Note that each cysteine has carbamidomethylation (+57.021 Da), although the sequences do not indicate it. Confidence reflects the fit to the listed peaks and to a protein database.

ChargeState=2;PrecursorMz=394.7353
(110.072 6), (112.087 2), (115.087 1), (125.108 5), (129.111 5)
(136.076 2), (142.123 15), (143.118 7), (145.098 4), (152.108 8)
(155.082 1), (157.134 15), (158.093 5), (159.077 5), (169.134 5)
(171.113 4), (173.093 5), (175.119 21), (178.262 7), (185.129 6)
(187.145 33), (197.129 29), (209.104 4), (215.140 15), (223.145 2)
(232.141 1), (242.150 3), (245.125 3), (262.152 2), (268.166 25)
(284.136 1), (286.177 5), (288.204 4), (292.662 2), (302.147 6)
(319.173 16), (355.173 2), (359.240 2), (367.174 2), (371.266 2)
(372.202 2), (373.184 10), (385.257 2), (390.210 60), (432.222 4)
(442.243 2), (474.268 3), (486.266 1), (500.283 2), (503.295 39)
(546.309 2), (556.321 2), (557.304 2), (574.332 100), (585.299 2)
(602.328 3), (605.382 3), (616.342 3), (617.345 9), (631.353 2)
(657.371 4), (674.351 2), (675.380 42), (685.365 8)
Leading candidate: LTAIAGSR (prob. 99%)
Formula: C33H61N11O11
Intensity explained: 77%
Bonds covered: 7 of 7
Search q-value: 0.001
From protein: Hypothetical conserved protein (RHE_PE00437, Q2JZX5)
Location: 305-312
Species: Rhizobium etli
Observed mass: 787.456 Da
Order not shown by the fragments: none
Ion assignments:
y1 175.119
y2 262.152
y3 319.173
y4 390.210
y5 503.295
y6 574.332
y7 675.380
b2 215.140
b3 286.177
y1-NH3 158.093
y2-NH3 245.125
y3-NH3 302.147
y4-H2O 372.202
y4-NH3 373.184
y5-NH3 486.266
y6-H2O 556.321
y6-NH3 557.304
y7-H2O 657.371
b2-H2O 197.129
b3-H2O 268.166
a2 187.145
int TA-CO 145.098
int TA-H2O 155.082
int AI-CO 157.134
int TA 173.093
int AI 185.129
int IAG 242.150
R-NH3 immonium 112.087

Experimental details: Sampled organism(s): Rhizobium etli CFN 42. Sample details: strain: CFN42; material: free-living cells; setting: free-living culture; time: 6 h growth; medium: minimal medium with ammonium chloride and succinate. Protease for the digest: trypsin. MS/MS on LTQ, fragmentation by HCD.